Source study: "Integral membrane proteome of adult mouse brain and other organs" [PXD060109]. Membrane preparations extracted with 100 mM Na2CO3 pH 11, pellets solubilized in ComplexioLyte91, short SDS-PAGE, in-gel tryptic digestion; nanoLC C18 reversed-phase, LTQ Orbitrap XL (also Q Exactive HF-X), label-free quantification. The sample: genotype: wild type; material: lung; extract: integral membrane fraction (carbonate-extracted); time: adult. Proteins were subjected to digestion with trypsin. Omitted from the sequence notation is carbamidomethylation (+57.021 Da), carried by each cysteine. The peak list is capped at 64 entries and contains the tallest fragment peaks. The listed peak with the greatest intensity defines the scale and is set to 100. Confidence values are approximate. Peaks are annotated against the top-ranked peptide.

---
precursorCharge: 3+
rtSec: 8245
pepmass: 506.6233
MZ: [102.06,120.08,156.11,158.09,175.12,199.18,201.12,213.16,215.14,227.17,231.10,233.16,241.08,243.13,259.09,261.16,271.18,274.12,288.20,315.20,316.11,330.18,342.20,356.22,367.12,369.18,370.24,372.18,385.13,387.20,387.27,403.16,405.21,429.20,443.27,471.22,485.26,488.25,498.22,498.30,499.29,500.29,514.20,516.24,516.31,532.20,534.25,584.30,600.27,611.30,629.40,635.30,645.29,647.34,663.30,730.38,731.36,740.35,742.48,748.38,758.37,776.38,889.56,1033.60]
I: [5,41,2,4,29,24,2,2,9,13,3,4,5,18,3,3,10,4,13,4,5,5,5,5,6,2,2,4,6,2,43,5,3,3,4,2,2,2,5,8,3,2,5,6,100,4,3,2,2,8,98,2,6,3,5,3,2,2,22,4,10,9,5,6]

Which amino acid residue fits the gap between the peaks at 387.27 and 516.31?
That is a gap of 129.04, so it matches glutamate (E) (residue mass 129.04).

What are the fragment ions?
E immonium = 102.06, F immonium = 120.08, y1-NH3+ = 158.09, y1+ = 175.12, a2+ = 199.18, int(VL) = 213.16, int(LE-CO) = 215.14, b2+ = 227.17, int(EE-CO) = 231.10, int(FL-CO) = 233.16, int(EE-H2O) = 241.08, int(LE) = 243.13, int(EE) = 259.09, int(FL) = 261.16, y2-NH3+ = 271.18, y2+ = 288.20, y5++ = 315.20, int(EEG) = 316.11, int(LEV) = 342.20, b3+ = 356.22, y3-NH3+ = 370.24, int(LEE) = 372.18, y3+ = 387.27, int(GSFL) = 405.21, int(LEEG) = 429.20, b4+ = 485.26, y4-H2O+ = 498.30, y4-NH3+ = 499.29, y4+ = 516.31, b6-H2O+ = 611.30, y5+ = 629.40, y6+ = 742.48, a7+ = 748.38, b7-H2O+ = 758.37, b7+ = 776.38, y7+ = 889.56, y9+ = 1033.60

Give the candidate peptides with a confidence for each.
ILEEGSFLLEVLR 99%

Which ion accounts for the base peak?
Ion y4+ is the peak at m/z 516.31: the last 4 residues (EVLR), charge 1+.

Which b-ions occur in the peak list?
b2, b3, b4 and b7.

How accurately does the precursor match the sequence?
We calculate m/z 506.6240, so the error is -1.3 ppm.

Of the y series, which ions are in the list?
y1, y2, y3, y4, y5, y6, y7 and y9.